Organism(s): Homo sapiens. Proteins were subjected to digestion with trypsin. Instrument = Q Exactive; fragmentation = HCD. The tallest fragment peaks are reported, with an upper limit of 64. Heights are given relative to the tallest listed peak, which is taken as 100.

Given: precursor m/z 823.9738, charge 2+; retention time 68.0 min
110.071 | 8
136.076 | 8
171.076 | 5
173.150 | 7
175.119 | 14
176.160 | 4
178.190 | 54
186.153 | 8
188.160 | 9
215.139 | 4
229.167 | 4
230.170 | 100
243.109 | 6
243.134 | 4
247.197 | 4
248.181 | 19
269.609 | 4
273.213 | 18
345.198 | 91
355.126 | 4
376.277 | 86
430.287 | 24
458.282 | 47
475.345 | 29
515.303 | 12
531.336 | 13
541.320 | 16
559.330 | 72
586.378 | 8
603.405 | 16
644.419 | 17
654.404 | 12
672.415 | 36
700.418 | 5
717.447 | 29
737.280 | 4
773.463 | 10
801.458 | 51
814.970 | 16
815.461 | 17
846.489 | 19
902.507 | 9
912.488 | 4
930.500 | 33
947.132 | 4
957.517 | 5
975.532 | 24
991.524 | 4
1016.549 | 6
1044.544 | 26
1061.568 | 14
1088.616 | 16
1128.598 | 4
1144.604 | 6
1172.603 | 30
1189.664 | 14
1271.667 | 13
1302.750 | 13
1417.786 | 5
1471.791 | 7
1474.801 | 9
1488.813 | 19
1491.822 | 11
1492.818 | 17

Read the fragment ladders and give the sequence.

The precursor appears at m/z 823.9738 with charge 2+; its neutral mass is 1645.933 Da.

y ladder from the C-terminus, baseline water + proton = 19.018:
y1 376.277: +357.259 = K(+229.16)
y2 475.345: +99.068 = V
y3 603.405: +128.060 = Q
y4 717.447: +114.042 = N
y5 846.489: +129.042 = E
y6 975.532: +129.043 = E
y7 1088.616: +113.084 = L/I
y8 1189.664: +101.048 = T
y9 1302.750: +113.086 = L/I
What is left from the last y ion to MH+: 344.19 = D with the terminal +229.16

b ladder, read from the N-terminal end, beginning with a proton (1.007):
b1 345.198: +344.191 = D with the terminal +229.16
b2 458.282: +113.084 = L/I
b3 559.330: +101.048 = T
b4 672.415: +113.085 = L/I
b5 801.458: +129.043 = E
b6 930.500: +129.042 = E
b7 1044.544: +114.044 = N
b8 1172.603: +128.059 = Q
b9 1271.667: +99.064 = V
Taking water and the last b ion from MH+ leaves 357.26 = K(+229.16)

Calculated mass 1645.929 Da; matched peptide (tmt)-DLTLEENQVK(tmt). The ladders do not distinguish L from I.

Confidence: 0.99
Fragment assignments:
230.170  whole tag
345.198  b(1)
376.277  y(1)
559.330  b(3)
801.458  b(5)
458.282  b(2)
672.415  b(4)
930.500  b(6)
1172.603  b(8)
717.447  y(4)
475.345  y(2)
1044.544  b(7)
975.532  y(6)
430.287  a(2)
846.489  y(5)
644.419  a(4)
815.461  parent-NH3++
1088.616  y(7)
541.320  b(3)-H2O
814.970  parent-H2O++
603.405  y(3)
1189.664  y(8)
1302.750  y(9)
531.336  a(3)
1271.667  b(9)
654.404  b(4)-H2O
773.463  a(5)
902.507  a(6)
586.378  y(3)-NH3
243.109  internal NQ
1144.604  a(8)
1016.549  a(7)
700.418  y(4)-NH3
957.517  y(6)-H2O
912.488  b(6)-H2O
243.134  internal LE
215.139  internal LT